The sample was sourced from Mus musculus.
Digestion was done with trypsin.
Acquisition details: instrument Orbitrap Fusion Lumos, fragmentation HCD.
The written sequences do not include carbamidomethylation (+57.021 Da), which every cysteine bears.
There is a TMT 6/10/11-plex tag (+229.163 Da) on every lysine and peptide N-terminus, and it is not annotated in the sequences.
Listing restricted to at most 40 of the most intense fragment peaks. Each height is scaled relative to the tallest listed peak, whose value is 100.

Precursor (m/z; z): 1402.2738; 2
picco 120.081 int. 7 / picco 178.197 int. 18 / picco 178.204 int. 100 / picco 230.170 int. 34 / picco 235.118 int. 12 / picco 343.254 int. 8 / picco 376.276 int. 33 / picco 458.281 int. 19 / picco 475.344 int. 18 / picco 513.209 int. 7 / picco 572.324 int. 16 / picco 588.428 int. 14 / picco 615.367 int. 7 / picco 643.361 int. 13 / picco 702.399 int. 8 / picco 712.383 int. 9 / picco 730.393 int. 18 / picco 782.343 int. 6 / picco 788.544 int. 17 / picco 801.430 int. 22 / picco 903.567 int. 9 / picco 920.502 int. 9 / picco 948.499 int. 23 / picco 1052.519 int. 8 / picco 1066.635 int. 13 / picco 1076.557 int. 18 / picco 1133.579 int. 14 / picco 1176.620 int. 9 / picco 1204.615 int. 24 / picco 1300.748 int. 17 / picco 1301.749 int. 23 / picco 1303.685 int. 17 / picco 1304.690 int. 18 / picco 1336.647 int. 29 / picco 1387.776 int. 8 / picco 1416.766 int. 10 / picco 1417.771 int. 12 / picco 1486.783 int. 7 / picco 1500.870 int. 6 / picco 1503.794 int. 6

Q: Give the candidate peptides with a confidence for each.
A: LDNASAFQGAVISPHYDSLLVK (very strong, 99%)

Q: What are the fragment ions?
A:
120.081  immonium F
230.170  cleaved tag
235.118  internal PH
343.254  b1
376.276  y1
458.281  b2
475.344  y2
513.209  internal PHYD
572.324  b3
588.428  y3
615.367  a4
643.361  b4
702.399  a5
712.383  b5-18
730.393  b5
788.544  y5
801.430  b6
903.567  y6
920.502  a7
948.499  b7
1066.635  y7
1076.557  b8
1133.579  b9
1176.620  a10
1204.615  b10
1300.748  y9
1301.749  y9 isotope
1303.685  b11
1304.690  b11 isotope
1387.776  y10
1416.766  b12
1417.771  b12 isotope
1486.783  b13-17
1500.870  y11
1503.794  b13